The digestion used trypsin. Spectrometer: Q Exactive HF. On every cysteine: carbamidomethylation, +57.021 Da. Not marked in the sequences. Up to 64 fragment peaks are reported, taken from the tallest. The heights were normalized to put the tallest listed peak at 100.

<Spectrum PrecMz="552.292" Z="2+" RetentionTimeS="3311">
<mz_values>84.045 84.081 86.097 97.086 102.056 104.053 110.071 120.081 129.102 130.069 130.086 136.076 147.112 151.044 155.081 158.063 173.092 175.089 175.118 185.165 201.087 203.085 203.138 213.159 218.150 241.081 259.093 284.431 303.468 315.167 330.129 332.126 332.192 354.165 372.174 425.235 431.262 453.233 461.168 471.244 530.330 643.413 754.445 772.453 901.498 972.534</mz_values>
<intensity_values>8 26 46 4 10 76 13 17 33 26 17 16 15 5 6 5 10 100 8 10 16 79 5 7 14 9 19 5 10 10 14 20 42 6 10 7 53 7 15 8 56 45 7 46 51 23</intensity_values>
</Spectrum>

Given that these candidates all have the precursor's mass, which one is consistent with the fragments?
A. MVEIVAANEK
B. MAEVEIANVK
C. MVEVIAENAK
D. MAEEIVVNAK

D, that is, MAEEIVVNAK. Matched b and y fragment ions: 2 for A, 7 for B, 4 for C and 12 for D.

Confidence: firm
Identified fragments:
84.05 → E-H2O immonium
84.08 → K-NH3 immonium
86.10 → L/I immonium
102.06 → E immonium
104.05 → M immonium
129.10 → y1-H2O
130.09 → y1-NH3
147.11 → y1
173.09 → internal AE-CO
175.09 → a2
185.17 → internal IV-CO
201.09 → internal AE
203.09 → b2
213.16 → internal IV
218.15 → y2
241.08 → internal EE-H2O
259.09 → internal EE
315.17 → y3-NH3
330.13 → internal AEE
332.13 → b3
332.19 → y3
354.17 → internal EEI-H2O
372.17 → internal EEI
431.26 → y4
461.17 → b4
471.24 → internal EEIV
530.33 → y5
643.41 → y6
754.45 → y7-H2O
772.45 → y7
901.50 → y8
972.53 → y9